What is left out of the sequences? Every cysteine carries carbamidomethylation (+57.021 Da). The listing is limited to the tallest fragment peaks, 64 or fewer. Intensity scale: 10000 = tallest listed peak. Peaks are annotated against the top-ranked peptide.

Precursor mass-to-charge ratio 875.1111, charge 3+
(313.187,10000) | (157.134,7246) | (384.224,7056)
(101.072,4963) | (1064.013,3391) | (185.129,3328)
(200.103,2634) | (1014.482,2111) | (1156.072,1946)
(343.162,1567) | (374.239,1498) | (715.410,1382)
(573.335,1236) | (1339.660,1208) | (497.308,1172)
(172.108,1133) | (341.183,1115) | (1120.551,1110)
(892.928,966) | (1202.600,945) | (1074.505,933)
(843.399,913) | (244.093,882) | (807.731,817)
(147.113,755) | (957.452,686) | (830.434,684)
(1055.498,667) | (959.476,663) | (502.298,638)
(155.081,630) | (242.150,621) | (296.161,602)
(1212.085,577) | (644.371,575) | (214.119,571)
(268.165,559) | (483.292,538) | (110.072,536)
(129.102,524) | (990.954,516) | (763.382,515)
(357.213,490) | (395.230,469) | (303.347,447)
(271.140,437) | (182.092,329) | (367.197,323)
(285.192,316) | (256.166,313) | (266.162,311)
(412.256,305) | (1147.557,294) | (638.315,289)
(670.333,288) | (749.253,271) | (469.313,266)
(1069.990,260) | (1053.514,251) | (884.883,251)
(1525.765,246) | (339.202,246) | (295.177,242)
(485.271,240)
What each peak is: 101.072 Imm-Q; 110.072 Imm-H; 129.102 y1-H2O+; 147.113 y1+; 157.134 a2+; 172.108 internal QA-CO; 185.129 b2+; 200.103 internal QA; 214.119 internal VN; 242.150 internal IQ; 244.093 internal NE; 266.162 internal HK; 271.140 internal AAQ; 285.192 a3+; 295.177 b3-H2O+; 296.161 b3-NH3+; 313.187 b3+; 343.162 internal VNE; 357.213 y3-NH3+; 367.197 b4-NH3+; 374.239 y3+; 384.224 b4+; 412.256 internal QAIV; 469.313 a5+; 485.271 y4-NH3+; 497.308 b5+; 502.298 y4+; 573.335 y5+; 644.371 y6+; 670.333 y12++; 715.410 y7+; 763.382 y14++; 830.434 y8+; 843.399 y15++; 892.928 y16++; 957.452 y17++; 959.476 y9+; 1014.482 y18++; 1055.498 y19-NH3++; 1064.013 y19++; 1074.505 y10+; 1120.551 y20++; 1147.557 y21-NH3++; 1156.072 y21++; 1202.600 y11+; 1339.660 y12+; 1525.765 y14+
Rank 1: AIQAIVNEVCSVHKDEDAAAQNIK 0.99
Molecular formula: C110H183N33O39S; Error: +1.6 ppm; Bonds covered: 20 of 23; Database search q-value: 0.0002; Measured neutral mass: 2622.311 Da; Stretches of unproven order: A1-I2, S11-V12, N22-I23

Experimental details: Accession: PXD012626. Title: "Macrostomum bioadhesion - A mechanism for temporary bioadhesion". This sample is of Macrostomum lignano origin. Conditions of this sample: strain: DV1; material: tail tissue; extract: deglycosylated. Peptides were generated by digestion with trypsin. MS/MS on Q Exactive, fragmentation by HCD.